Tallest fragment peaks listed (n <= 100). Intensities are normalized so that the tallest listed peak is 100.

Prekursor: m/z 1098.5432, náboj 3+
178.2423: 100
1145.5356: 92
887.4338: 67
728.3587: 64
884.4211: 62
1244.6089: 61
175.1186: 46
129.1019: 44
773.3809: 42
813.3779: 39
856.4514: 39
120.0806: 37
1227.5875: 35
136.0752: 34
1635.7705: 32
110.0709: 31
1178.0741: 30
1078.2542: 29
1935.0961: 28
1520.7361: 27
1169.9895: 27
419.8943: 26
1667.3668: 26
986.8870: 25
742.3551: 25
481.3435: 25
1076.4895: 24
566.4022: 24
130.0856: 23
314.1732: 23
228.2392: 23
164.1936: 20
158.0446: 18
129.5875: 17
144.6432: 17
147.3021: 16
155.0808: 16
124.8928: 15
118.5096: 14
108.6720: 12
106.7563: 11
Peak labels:
| m/z | ion |
|---|---|
| 175.12 | y1 |
| 742.36 | y6 |
| 813.38 | y7 |
| 884.42 | y8 |
| 1145.54 | y10 |
| 1244.61 | y11 |
| 1520.74 | y13 |
| 1635.77 | y14 |
| 728.36 | b6 |
| 856.45 | b7 |
| 773.38 | b13(2+) |
| 887.43 | b15(2+) |
| 1227.59 | y11-17 |
| 110.07 | imm H |
| 120.08 | imm F |
| 136.08 | imm Y |
Proposed peptide: DRELVDKLFAENDIDYLVNFAAESHVDR, probability 0.90
Mods: none; Elemental formula: C145H221N39O49; Theoretical neutral mass: 3292.6000 Da; Precursor error: +2.3 ppm; Explained intensity: 54%; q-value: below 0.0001; Source protein: dTDP-glucose 4,6-dehydratase (PI172_0935, A0AAD1BHS9); Precursor neutral mass: 3292.608 Da

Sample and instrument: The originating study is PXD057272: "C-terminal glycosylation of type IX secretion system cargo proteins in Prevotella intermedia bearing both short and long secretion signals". Source organism: Prevotella intermedia ATCC 25611 = DSM 20706. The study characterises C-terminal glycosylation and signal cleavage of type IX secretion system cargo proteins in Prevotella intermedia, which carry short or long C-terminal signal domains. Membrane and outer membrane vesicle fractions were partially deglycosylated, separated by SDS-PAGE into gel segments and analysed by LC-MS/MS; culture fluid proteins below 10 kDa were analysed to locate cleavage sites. Sample details: strain: ATCC 25611; medium: brain-heart infusion and tryptic soy broth with hemin, vitamin K and cysteine; time: 24 h growth. The peptides result from digestion with trypsin. For these measurements the instrument was Orbitrap Fusion Lumos.